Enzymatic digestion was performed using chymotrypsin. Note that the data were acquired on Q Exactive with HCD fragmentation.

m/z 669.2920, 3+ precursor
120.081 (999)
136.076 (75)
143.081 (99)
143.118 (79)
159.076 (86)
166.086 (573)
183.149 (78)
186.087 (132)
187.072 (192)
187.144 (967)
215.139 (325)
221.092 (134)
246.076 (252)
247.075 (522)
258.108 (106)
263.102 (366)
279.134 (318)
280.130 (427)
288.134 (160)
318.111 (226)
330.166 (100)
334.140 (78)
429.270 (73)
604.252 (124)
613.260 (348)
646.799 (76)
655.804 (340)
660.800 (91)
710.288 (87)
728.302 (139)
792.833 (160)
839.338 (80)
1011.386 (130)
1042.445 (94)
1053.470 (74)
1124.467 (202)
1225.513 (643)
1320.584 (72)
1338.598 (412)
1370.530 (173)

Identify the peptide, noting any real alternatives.
TLDC(+57.02)THPVEDGIMDAANF, 0.99

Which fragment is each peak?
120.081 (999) immonium F
136.076 (75) unassigned
143.081 (99) int. AA
143.118 (79) unassigned
159.076 (86) int. DA-CO
166.086 (573) y1
183.149 (78) unassigned
186.087 (132) int. AN
187.072 (192) int. DA
187.144 (967) a2
215.139 (325) b2
221.092 (134) unassigned
246.076 (252) unassigned
247.075 (522) int. MD
258.108 (106) int. DAA
263.102 (366) y2-NH3
279.134 (318) unassigned
280.130 (427) y2
288.134 (160) unassigned
318.111 (226) int. MDA
330.166 (100) b3
334.140 (78) y3-NH3
429.270 (73) unassigned
604.252 (124) b11-H2O(2+)
613.260 (348) b11(2+)
646.799 (76) unassigned
655.804 (340) unassigned
660.800 (91) b12-H2O(2+)
710.288 (87) b6-H2O
728.302 (139) b6
792.833 (160) b14(2+)
839.338 (80) unassigned
1011.386 (130) unassigned
1042.445 (94) unassigned
1053.470 (74) b9
1124.467 (202) unassigned
1225.513 (643) b11
1320.584 (72) b12-H2O
1338.598 (412) b12
1370.530 (173) unassigned

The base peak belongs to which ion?
At m/z 120.081: immonium F, corresponding to the immonium ion of phenylalanine.

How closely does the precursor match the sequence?
Calculated m/z: 669.2925; error: -0.8 ppm.